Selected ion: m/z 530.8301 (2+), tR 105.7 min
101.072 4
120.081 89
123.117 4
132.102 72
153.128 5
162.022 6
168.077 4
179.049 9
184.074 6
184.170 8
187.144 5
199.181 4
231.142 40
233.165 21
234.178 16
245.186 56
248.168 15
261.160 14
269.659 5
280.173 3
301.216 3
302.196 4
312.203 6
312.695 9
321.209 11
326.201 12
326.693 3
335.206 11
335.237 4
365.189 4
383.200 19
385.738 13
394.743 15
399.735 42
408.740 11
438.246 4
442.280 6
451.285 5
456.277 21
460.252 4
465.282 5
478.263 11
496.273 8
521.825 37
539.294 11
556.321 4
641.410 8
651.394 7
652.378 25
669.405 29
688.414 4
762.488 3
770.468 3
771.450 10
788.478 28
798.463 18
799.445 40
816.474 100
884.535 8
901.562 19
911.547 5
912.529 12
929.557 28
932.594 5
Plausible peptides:
1) QGLRTLFLL 0.99
Formula: C50H85N13O12
Monoisotopic mass: 1059.6441 Da
Error: +1.5 ppm
Protein: Protein AMBP (Ambp, Q07456)
Protein positions: 2-10
Species: Mus musculus
Annotated peaks:
132.102 y1
245.186 y2
762.488 y6
932.594 y8
556.321 b5
669.405 b6
335.206 b6²⁺
816.474 b7
408.740 b7²⁺
929.557 b8
465.282 b8²⁺
168.077 b2-H2O
438.246 b4-NH3
539.294 b5-NH3
269.659 b5-H2O²⁺
651.394 b6-H2O
652.378 b6-NH3
326.201 b6-H2O²⁺
326.693 b6-NH3²⁺
798.463 b7-H2O
799.445 b7-NH3
399.735 b7-H2O²⁺
911.547 b8-H2O
912.529 b8-NH3
456.277 b8-H2O²⁺
101.072 a1
641.410 a6
788.478 a7
901.562 a8
521.825 precursor-H2O²⁺
233.165 LF-CO internal
261.160 LF internal
120.081 imm. F

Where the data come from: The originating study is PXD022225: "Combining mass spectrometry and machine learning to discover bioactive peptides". Source species: Mus musculus. A protease was not used on the sample before the peptides were measured. The peptide ions were fragmented by HCD.